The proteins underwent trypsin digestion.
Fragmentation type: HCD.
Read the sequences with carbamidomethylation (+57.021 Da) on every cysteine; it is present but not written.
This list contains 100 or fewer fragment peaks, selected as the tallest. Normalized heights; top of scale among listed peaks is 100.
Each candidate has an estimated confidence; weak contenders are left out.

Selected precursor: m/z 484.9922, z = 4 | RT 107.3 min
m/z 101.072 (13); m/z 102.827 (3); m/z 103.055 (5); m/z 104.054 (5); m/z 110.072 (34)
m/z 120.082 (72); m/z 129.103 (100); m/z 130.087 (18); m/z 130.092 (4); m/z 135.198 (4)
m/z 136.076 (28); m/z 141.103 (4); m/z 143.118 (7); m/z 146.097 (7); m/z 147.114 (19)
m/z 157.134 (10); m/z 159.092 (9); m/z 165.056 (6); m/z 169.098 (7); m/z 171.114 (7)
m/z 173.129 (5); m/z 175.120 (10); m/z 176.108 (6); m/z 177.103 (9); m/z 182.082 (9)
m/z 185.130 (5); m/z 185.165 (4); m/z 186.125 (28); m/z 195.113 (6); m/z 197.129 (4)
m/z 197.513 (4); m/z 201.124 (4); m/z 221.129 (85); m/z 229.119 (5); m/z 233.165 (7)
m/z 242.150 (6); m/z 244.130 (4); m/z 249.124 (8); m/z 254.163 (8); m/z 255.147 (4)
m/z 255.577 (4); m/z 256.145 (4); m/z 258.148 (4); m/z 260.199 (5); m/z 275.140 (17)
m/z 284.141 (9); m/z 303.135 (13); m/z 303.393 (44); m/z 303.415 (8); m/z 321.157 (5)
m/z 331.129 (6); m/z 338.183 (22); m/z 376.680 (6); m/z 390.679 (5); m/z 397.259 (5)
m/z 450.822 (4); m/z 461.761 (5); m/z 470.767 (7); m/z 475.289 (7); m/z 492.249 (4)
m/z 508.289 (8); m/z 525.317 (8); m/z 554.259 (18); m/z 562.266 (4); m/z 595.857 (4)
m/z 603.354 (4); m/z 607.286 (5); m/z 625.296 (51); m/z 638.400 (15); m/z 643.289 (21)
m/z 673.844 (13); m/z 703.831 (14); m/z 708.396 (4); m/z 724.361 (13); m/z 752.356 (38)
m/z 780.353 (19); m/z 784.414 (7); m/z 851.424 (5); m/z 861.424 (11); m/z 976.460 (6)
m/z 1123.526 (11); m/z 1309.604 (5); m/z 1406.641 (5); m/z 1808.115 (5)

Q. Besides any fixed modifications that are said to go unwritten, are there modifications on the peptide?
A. None.

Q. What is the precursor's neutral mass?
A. Multiplying (m/z − 1.00728) by 4 gives a neutral mass of 1935.940 Da.

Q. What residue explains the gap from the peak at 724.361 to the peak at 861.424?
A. Measured gap 137.063 versus residue mass 137.059: a match to histidine (H).

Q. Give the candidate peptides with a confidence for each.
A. {"TFGKPPWFDHVASEYR": "99%"}

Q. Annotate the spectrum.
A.
110.07: imm H
120.08: imm F
136.08: imm Y
143.12: internal VA-CO
159.09: imm W
171.11: internal VA
175.12: y1
186.13: internal GK
195.11: internal PP
221.13: a2
249.12: b2
256.15: internal PW-CO
258.15: internal VAS
284.14: internal PW
321.16: y2-NH3
338.18: y2
554.26: y4
562.27: y9^2
607.29: b10^2
625.30: y5
643.29: internal PPWFD
703.83: y11^2
724.36: y6
752.36: y12^2
780.35: internal PPWFDH
861.42: y7
976.46: y8
1123.53: y9
1309.60: y10
1406.64: y11

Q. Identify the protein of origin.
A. RE39339p (Pdpr, Q8MQN6), residues 533 to 548.

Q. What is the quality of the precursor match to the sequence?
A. The m/z calculates to 484.9890, so the error is +6.7 ppm.

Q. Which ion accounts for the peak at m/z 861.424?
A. The annotation at m/z 861.424 is y7, which stands for the last 7 residues (HVASEYR), charge 1+.